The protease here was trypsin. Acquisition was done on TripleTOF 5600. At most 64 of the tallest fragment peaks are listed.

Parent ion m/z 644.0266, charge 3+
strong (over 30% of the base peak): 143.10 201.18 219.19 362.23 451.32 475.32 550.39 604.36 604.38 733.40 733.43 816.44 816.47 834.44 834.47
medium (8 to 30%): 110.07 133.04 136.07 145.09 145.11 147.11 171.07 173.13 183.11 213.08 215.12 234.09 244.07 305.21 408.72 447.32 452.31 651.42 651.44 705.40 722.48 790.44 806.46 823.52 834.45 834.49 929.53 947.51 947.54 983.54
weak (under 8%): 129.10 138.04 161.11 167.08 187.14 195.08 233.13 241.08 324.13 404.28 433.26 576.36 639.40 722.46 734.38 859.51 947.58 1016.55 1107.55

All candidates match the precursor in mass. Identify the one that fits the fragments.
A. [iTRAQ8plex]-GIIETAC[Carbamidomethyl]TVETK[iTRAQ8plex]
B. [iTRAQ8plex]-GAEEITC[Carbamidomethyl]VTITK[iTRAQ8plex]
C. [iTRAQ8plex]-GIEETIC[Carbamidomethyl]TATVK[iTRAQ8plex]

(C)
How many b and y ions match? 3 for A, 2 for B and 13 for C.

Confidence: 99%
Fragment assignments: y1 (451.32) | b2 (475.32) | b5-H2O (816.44) | b1 (362.23) | b4 (733.40) | b3 (604.36) | y2 (550.39) | a2 (447.32) | b6 (947.54) | intact tag (305.21) | y3 (651.44) | b6-H2O (929.53) | y6 (983.54) | y5 (823.52) | b5 (834.45) | y4 (722.48) | a3 (576.36) | b7 (1107.55)